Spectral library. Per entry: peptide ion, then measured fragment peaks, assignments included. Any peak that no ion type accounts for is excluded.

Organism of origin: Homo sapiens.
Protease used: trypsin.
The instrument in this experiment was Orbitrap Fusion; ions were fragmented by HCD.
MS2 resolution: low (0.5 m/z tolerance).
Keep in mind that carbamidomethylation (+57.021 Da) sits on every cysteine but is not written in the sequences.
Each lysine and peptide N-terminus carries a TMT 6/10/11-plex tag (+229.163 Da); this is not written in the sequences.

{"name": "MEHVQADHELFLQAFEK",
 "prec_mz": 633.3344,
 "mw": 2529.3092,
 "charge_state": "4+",
 "peaks": [[314.27, 7, "b3++"], [376.31, 47, "y1"], [377.28, 11, "y1 13C"], [436.39, 30, "b9+++"], [474.20, 32, "b10+++"], [487.37, 9, "y2-H2O"], [490.45, 8, "b2"], [505.36, 46, "y2"], [506.33, 13, "y2 13C"], [523.30, 10, "b11+++"], [589.36, 20, "b8++"], [627.41, 12, "b3"], [628.43, 5, "b3 13C"], [652.46, 40, "y3"], [653.96, 100, "b9++"], [710.64, 64, "b10++"], [723.45, 36, "y4"], [724.50, 12, "y4 13C"], [726.50, 7, "b4"], [784.15, 36, "b11++"], [834.56, 11, "y5-NH3"], [835.57, 6, "y5-NH3 13C"], [840.73, 7, "b12++"], [851.54, 9, "y5"], [854.47, 6, "b5"], [904.78, 5, "b13++"], [1040.57, 14, "b7"], [1041.60, 8, "b7 13C"]]}
Estimated confidence: high

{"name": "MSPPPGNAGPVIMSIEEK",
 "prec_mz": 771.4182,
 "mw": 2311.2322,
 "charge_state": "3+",
 "peaks": [[361.29, 10, "b1"], [376.34, 67, "y1"], [377.30, 14, "y1 13C"], [430.34, 13, "b2-H2O"], [448.33, 45, "b2"], [449.30, 12, "b2 13C"], [483.34, 20, "y6++"], [491.49, 58, "b8++"], [505.44, 61, "y2"], [506.35, 17, "y2 13C"], [519.75, 19, "b9++"], [545.43, 12, "b3"], [568.53, 11, "b10++"], [616.45, 13, "y3-H2O"], [617.43, 61, "y3-NH3 or b11++"], [634.44, 80, "y3"], [635.44, 28, "y3 13C"], [747.52, 40, "y4"], [748.51, 18, "y4 13C"], [796.54, 17, "b6"], [834.56, 72, "y5"], [835.51, 36, "y5 13C"], [910.55, 28, "b7"], [911.54, 19, "b7 13C"], [965.59, 69, "y6"], [966.59, 43, "y6 13C"], [981.57, 46, "b8"], [1021.58, 21, "b9-NH3"], [1022.59, 14, "b9-NH3 13C"], [1038.59, 100, "b9"], [1039.60, 76, "b9 13C"], [1078.69, 24, "y7"], [1234.72, 10, "b11"]]}
Estimated confidence: high

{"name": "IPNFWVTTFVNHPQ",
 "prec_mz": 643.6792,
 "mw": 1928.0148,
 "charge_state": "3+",
 "peaks": [[159.06, 77, "Imm-W"], [244.14, 31, "y2"], [315.27, 11, "a1"], [343.33, 46, "b1"], [381.21, 9, "y3"], [422.01, 11, "y7++"], [495.31, 12, "y4"], [526.41, 7, "a3"], [554.40, 55, "b3"], [555.42, 15, "b3 13C"], [594.34, 17, "y5"], [673.47, 32, "a4"], [701.49, 100, "b4"], [702.46, 22, "b4 13C"], [741.47, 18, "y6"], [842.59, 12, "y7"], [859.57, 12, "a5"], [887.58, 40, "b5"], [888.58, 10, "b5 13C"], [943.54, 18, "y8"], [944.60, 10, "y8 13C"], [986.55, 9, "b6"], [1042.69, 9, "y9"]]}
Estimated confidence: high

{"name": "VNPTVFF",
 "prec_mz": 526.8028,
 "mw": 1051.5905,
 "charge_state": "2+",
 "peaks": [[120.04, 100, "Imm-F"], [166.08, 14, "y1"], [295.17, 4, "y2-H2O"], [301.33, 7, "a1"], [313.19, 23, "y2"], [329.29, 15, "b1"], [443.34, 38, "b2"], [444.30, 6, "b2 13C"], [513.41, 4, "y4"], [523.37, 5, "b3-NH3"], [613.39, 9, "a4"], [623.42, 28, "b4-H2O"], [641.47, 44, "b4"], [642.42, 5, "b4 13C"], [712.54, 19, "a5"], [740.54, 30, "b5"]]}
Estimated confidence: high

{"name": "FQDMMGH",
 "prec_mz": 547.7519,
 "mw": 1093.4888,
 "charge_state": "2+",
 "peaks": [[110.13, 63, "Imm-H"], [120.09, 11, "Imm-F"], [156.05, 83, "y1"], [195.11, 12, "y2-H2O"], [213.12, 44, "y2"], [344.24, 13, "y3"], [475.24, 8, "y4"], [487.38, 7, "b2-H2O"], [505.35, 15, "b2"], [539.05, 19, "parent-H2O++"], [590.35, 5, "y5"], [620.43, 100, "b3"], [621.40, 10, "b3 13C"], [751.47, 58, "b4"], [752.41, 16, "b4 13C"], [854.53, 17, "a5"], [882.49, 27, "b5"], [922.50, 6, "b6-NH3"], [939.55, 48, "b6"], [940.63, 25, "b6 13C"]]}
Estimated confidence: high

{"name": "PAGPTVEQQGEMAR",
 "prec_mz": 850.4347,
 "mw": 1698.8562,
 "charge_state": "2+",
 "peaks": [[158.10, 22, "y1-NH3"], [175.08, 97, "y1"], [327.19, 30, "b1"], [360.16, 18, "y3-NH3"], [370.32, 57, "a2"], [377.32, 63, "y3"], [398.35, 100, "b2"], [455.28, 77, "b3"], [653.47, 50, "b5"], [724.49, 38, "a6"], [734.56, 15, "b6-H2O"], [752.55, 83, "b6"], [753.52, 18, "b6 13C"], [801.50, 15, "y7-H2O"], [802.36, 16, "y7-NH3"], [819.52, 78, "y7"], [881.56, 57, "b7"], [948.43, 21, "y8"], [1009.63, 32, "b8"], [1047.58, 44, "y9"], [1148.60, 16, "y10"], [1245.69, 46, "y11"], [1246.82, 18, "y11 13C"], [1302.69, 99, "y12"], [1303.68, 35, "y12 13C"], [1373.70, 58, "y13"], [1525.78, 33, "b13"]]}
Estimated confidence: high